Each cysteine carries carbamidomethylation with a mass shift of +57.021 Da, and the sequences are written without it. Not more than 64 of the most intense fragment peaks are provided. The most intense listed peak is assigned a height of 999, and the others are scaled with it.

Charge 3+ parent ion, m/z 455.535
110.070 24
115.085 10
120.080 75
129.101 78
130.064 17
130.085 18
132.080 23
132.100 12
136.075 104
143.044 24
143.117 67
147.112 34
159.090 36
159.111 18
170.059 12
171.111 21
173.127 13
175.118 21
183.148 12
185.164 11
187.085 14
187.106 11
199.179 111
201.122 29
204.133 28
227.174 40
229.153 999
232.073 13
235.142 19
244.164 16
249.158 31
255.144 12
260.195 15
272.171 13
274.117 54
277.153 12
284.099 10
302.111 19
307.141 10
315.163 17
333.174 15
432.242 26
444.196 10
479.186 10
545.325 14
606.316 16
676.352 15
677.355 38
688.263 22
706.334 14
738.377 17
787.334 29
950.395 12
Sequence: DWLYVEDHCK
Confidence: secure, 98%
Other possibilities: n/a
Modifications: only the fixed ones
Elemental formula: C61H85N15O19S
Share of listed intensity explained: 20%
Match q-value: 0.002
Observed mass: 1363.583 Da
Residues whose order the peaks leave open: D1-W2, E6-D7
Explained peaks:
- 110.07: imm(H)
- 129.10: y1-H2O
- 130.09: y1-NH3
- 136.08: imm(Y)
- 147.11: y1
- 159.09: imm(W)
- 274.12: a2
- 284.10: b2-H2O
- 302.11: b2
- 307.14: y2
- 444.20: y3
- 688.26: y5
- 787.33: y6
- 950.40: y7

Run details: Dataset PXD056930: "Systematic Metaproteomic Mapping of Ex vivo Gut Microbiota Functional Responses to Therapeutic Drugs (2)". Conditions of this sample: organism: human gut metagenome; material: feces (ex vivo cultured gut microbiota). Proteolysis: trypsin. For these measurements the instrument was Orbitrap Exploris 480 and fragmentation was done by HCD.